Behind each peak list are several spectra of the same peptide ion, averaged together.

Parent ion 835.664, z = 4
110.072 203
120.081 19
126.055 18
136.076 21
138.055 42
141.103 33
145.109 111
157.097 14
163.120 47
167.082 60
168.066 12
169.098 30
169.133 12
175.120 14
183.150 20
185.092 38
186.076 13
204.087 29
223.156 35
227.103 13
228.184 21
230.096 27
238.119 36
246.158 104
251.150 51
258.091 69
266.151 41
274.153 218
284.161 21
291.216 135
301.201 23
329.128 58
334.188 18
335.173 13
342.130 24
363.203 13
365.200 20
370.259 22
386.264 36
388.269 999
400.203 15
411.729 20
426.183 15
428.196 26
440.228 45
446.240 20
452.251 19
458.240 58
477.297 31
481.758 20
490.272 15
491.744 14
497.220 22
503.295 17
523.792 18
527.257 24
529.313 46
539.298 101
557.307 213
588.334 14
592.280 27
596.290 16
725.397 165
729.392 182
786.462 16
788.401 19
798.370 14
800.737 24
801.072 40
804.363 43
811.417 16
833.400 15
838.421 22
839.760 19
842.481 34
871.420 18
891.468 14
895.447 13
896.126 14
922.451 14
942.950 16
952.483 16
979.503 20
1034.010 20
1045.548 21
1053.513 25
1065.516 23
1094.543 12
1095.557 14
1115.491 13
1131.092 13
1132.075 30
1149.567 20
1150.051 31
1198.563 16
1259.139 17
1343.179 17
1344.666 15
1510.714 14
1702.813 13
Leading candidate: [iTRAQ4plex]-EPSVPAPC[Carbamidomethyl]AVSAAFERS[Phospho]PSPVHLPEDPK[iTRAQ4plex]
Assignment confidence: 0.40
Alternative assignments: [iTRAQ4plex]-EPSVPAPC[Carbamidomethyl]AVSAAFERSPS[Phospho]PVHLPEDPK[iTRAQ4plex] [0.40]; [iTRAQ4plex]-EPSVPAPC[Carbamidomethyl]AVS[Phospho]AAFERSPSPVHLPEDPK[iTRAQ4plex] [0.15]
Positional isomers that this scan does not fully resolve.
Source protein: La-related protein 4B (Larp4b, Q6A0A2); Protein's organism: Mus musculus
Peak labels under the best match: [(291.216, "y1"), (388.269, "y2"), (503.295, "y3"), (729.392, "y5"), (365.200, "y5^2"), (842.481, "y6"), (490.272, "y7^2"), (588.334, "y9^2"), (1094.543, "y18^2"), (274.153, "b1"), (458.240, "b3"), (557.307, "b4"), (725.397, "b6"), (1053.513, "b9"), (833.400, "b22^3"), (370.259, "y2-18"), (481.758, "y7-17^2"), (1045.548, "y18-98^2"), (1259.139, "y22-98^2"), (1343.179, "y24-98^2"), (440.228, "b3-18"), (539.298, "b4-18"), (1034.010, "b19-98^2"), (1132.075, "b21-98^2"), (246.158, "a1"), (529.313, "a4"), (141.103, "internal-PA-28"), (157.097, "internal-PS-28"), (167.082, "internal-PS-18"), (169.098, "internal-PA"), (185.092, "internal-PS"), (223.156, "internal-HL-28"), (227.103, "internal-PE"), (230.096, "internal-PC[Carbamidomethyl]-28"), (251.150, "internal-HL"), (258.091, "internal-PC[Carbamidomethyl]"), (266.151, "internal-PAP"), (284.161, "internal-PSV"), (329.128, "internal-APC[Carbamidomethyl]"), (334.188, "internal-PVH"), (342.130, "internal-PED"), (426.183, "internal-PAPC[Carbamidomethyl]"), (428.196, "internal-PC[Carbamidomethyl]AV"), (452.251, "internal-PSVPA"), (497.220, "internal-PAPC[Carbamidomethyl]A"), (596.290, "internal-PAPC[Carbamidomethyl]AV"), (110.072, "immonium H"), (120.081, "immonium F"), (145.109, "intact tag")]

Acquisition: The sample was taken from Mus musculus. The data were collected using HCD fragmentation.